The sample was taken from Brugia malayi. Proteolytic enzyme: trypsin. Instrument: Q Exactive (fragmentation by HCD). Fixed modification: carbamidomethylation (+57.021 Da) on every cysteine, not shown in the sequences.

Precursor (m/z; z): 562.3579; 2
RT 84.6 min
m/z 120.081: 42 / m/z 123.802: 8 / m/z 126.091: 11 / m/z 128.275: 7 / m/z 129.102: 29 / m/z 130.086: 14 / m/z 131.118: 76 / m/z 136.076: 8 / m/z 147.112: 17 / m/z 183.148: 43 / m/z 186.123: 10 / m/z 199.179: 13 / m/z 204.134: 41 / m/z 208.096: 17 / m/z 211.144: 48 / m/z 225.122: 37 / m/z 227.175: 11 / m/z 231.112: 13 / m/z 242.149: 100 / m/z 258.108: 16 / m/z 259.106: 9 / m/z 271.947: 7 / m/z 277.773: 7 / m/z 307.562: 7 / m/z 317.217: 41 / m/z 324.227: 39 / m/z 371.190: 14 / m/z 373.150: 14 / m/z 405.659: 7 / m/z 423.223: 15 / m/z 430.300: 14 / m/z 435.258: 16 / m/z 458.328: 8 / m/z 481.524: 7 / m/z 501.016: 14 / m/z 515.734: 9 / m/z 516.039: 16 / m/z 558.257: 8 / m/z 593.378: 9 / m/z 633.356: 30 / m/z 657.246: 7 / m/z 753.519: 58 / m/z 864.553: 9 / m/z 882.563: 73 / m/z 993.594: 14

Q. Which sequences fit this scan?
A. LQEPLLILGK
P(correct): 99%

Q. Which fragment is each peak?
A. 147.112 [y1 +K], 204.134 [y2 +G], 317.217 [y3 +L], 430.300 [y4 +I], 753.519 [y7 +PLL], 882.563 [y8 +E], 242.149 [b2 +LQ], 371.190 [b3 +E], 129.102 [y1-H2O], 130.086 [y1-NH3], 186.123 [y2-H2O], 864.553 [y8-H2O], 993.594 [y9-NH3], 225.122 [b2-NH3], 183.148 [internal PL-CO], 199.179 [internal LL-CO], 211.144 [internal PL], 227.175 [internal LL], 258.108 [internal QE], 324.227 [internal PLL]

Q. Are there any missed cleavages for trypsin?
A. Count: 0.